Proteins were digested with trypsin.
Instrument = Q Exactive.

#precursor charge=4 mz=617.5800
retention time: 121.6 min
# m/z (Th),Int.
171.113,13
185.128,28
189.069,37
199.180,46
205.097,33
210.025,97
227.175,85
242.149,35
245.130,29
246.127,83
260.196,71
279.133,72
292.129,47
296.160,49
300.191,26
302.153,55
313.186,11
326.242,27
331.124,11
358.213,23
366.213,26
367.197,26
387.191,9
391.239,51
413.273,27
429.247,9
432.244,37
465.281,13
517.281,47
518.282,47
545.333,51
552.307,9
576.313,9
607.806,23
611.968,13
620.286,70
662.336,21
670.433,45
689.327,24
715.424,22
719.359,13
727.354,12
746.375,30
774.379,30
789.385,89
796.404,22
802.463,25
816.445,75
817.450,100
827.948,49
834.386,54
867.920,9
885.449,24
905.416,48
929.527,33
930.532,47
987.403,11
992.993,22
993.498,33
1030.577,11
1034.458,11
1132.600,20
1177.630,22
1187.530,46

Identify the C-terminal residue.
Residue: lysine (K).

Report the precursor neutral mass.
2466.291 Da, i.e. (m/z − 1.00728) × 4.

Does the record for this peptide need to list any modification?
No, none.

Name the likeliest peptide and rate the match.
1) QALAVSQDPDHKFDLSVALGDLK - very strong

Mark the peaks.
260.196 -> y2; 432.244 -> y4; 545.333 -> y5; 715.424 -> y7; 802.463 -> y8; 1030.577 -> y10; 1177.630 -> y11; 827.948 -> y15 2+; 552.307 -> y15 3+; 885.449 -> y16 2+; 992.993 -> y18 2+; 662.336 -> y18 3+; 313.186 -> b3; 719.359 -> b13 2+; 296.160 -> b3-NH3; 366.213 -> b4-H2O; 367.197 -> b4-NH3; 465.281 -> b5-H2O; 867.920 -> b16-H2O 2+; 242.149 -> int. ALG; 300.191 -> int. LSV; 331.124 -> int. SQD; 993.498 -> y18 2+ M+1
Apparently also in the isolation window: KLPLFAFEADVTDQEK/3 at m/z 617.66, with 620.286 -> y5; 834.386 -> y7; 905.416 -> y8; 1034.458 -> y9; 1132.600 -> b10